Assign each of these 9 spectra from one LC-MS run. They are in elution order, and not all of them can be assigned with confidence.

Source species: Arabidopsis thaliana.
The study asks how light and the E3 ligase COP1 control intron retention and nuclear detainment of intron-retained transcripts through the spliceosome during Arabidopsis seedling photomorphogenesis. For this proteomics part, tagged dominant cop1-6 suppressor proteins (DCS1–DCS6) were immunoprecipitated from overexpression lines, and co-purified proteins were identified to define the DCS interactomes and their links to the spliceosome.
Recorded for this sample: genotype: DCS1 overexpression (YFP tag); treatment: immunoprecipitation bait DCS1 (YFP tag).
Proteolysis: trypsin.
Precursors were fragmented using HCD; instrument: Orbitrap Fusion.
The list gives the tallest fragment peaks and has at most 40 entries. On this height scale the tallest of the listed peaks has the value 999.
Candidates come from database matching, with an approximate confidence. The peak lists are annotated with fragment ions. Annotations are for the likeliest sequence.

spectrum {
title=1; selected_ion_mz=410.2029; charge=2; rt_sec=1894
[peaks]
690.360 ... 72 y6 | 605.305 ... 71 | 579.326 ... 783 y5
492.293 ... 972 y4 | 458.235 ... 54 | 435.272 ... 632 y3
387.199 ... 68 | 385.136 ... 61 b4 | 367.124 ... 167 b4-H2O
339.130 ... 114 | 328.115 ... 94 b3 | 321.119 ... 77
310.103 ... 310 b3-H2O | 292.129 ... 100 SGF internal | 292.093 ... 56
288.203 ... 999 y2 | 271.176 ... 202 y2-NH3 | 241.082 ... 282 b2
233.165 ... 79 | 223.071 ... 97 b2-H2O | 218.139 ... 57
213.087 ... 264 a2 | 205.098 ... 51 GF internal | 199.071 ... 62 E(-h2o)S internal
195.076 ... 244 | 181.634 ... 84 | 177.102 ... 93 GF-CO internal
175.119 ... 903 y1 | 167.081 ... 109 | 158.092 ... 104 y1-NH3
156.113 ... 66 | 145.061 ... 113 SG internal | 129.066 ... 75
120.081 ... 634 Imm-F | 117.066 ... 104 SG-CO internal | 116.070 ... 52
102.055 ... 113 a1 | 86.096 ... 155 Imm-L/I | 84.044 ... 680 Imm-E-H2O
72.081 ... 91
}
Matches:
1. EE(-h2o)SGFLR: 0.50
2. E(-h2o)ESGFLR: 0.40
Too few site-determining ions to place the modification firmly.

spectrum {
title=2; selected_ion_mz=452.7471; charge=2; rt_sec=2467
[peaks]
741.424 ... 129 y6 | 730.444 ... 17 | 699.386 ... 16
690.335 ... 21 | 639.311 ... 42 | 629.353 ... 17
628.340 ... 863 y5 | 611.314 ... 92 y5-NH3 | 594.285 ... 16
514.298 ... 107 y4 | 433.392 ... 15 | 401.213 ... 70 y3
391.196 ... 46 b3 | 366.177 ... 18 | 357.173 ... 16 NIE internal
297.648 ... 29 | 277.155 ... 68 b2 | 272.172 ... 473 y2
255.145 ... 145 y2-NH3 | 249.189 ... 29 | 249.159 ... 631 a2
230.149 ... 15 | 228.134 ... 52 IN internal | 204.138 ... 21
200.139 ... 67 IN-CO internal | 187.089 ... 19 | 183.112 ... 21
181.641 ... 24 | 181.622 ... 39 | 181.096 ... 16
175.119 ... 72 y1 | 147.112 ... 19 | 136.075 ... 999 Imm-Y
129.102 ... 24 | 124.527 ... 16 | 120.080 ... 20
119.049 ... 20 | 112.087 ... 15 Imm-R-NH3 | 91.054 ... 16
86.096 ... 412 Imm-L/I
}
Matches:
1. YINIEPR: 0.99

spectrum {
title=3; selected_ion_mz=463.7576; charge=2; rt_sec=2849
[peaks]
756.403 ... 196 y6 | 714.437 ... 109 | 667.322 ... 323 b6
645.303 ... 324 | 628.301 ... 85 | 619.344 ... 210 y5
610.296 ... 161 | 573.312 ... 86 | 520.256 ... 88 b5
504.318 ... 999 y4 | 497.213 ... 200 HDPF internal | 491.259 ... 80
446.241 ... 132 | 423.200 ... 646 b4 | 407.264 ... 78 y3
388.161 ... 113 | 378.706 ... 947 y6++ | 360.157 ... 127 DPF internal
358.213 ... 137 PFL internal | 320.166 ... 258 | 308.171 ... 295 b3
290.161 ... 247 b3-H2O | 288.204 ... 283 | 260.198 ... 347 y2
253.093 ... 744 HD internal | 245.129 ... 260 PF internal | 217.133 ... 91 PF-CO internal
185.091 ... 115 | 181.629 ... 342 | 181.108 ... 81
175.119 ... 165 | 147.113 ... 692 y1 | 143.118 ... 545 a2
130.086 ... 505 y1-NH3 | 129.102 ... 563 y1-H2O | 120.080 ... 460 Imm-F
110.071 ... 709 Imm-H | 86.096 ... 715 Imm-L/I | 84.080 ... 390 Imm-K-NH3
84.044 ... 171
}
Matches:
1. GLHDPFLK: 0.99

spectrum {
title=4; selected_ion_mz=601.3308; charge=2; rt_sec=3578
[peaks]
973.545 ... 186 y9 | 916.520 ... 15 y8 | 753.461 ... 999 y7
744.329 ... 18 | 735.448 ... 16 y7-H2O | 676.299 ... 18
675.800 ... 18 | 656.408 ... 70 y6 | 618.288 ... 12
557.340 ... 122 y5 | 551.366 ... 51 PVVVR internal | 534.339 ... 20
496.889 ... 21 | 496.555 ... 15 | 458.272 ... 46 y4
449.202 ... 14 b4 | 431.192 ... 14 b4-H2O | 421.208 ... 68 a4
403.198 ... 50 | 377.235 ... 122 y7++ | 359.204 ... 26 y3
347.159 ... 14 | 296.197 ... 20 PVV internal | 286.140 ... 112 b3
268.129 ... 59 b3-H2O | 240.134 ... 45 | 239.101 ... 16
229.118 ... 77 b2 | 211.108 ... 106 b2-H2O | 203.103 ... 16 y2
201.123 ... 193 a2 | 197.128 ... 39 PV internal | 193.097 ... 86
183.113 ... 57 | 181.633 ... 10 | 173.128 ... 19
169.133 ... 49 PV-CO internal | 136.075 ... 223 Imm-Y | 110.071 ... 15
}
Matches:
1. EVGYPVVVRPS: 0.99

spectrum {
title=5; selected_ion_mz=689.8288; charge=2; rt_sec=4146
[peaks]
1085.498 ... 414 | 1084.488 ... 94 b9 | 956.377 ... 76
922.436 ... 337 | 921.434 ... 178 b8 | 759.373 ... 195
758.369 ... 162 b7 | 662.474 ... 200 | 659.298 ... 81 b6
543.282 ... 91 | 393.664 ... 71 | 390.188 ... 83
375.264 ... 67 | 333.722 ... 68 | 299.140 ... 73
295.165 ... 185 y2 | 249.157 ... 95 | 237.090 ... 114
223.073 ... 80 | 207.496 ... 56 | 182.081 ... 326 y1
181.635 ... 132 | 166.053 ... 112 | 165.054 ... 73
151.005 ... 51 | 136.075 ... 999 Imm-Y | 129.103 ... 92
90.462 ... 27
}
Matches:
1. KDETGQVYYLY: 0.99

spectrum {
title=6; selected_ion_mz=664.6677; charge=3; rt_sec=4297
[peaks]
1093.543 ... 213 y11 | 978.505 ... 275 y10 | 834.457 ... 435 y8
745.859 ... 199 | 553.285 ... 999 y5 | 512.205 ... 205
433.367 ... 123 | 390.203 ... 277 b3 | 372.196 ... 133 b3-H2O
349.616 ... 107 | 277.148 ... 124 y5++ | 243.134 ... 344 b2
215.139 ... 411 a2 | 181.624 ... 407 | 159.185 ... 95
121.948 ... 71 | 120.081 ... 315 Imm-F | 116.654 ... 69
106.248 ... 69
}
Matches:
1. EIFLPNNADGSPAIPHGSR: 0.90

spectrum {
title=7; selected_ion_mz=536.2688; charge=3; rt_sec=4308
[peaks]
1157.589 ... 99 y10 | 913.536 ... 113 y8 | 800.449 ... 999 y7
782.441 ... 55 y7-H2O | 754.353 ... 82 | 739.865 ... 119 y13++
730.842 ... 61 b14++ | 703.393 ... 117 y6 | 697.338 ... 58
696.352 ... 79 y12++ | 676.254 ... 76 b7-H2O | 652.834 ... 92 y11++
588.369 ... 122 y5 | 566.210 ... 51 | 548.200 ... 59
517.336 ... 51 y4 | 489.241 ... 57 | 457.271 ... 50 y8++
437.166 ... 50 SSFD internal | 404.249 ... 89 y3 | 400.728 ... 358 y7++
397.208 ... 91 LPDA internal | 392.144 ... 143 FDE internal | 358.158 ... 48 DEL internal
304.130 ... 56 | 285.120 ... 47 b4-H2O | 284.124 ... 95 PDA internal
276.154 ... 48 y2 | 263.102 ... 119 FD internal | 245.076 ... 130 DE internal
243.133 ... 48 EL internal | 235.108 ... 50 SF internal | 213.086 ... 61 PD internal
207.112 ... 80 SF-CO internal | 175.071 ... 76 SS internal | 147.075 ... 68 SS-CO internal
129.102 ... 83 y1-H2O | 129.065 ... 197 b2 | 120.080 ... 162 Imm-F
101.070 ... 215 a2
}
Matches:
1. GASSFDELPDALKEK: 0.99

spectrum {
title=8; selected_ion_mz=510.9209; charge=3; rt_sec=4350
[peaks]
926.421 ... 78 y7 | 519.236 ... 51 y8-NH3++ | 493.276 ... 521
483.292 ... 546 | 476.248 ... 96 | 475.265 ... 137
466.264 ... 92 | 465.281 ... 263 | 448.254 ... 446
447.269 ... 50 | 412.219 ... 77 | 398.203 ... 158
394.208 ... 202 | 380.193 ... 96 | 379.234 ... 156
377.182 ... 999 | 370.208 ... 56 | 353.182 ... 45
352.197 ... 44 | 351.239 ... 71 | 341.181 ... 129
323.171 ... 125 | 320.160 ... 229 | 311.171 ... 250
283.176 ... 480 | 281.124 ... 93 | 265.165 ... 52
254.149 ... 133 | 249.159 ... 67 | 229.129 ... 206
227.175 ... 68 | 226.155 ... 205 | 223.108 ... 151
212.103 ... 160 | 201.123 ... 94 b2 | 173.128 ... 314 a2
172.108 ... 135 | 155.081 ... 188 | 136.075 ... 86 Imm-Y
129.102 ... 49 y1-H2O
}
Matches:
1. SLLYQEEFDKMK: 0.40

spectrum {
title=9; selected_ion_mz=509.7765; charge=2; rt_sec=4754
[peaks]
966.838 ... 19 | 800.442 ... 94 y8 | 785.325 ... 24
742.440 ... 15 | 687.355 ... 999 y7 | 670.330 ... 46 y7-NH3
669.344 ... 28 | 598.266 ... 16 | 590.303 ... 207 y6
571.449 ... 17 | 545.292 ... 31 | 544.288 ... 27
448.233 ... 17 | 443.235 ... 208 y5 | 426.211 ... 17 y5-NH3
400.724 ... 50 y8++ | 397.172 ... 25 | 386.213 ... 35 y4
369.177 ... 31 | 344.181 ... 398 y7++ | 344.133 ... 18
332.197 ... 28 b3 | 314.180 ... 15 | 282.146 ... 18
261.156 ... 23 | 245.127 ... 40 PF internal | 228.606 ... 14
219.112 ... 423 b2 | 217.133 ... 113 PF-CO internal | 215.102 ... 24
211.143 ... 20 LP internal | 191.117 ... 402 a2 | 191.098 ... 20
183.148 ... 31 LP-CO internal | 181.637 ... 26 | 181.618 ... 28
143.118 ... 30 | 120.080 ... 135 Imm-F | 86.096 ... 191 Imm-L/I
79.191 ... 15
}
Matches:
1. AFLPFGGGPR: 0.99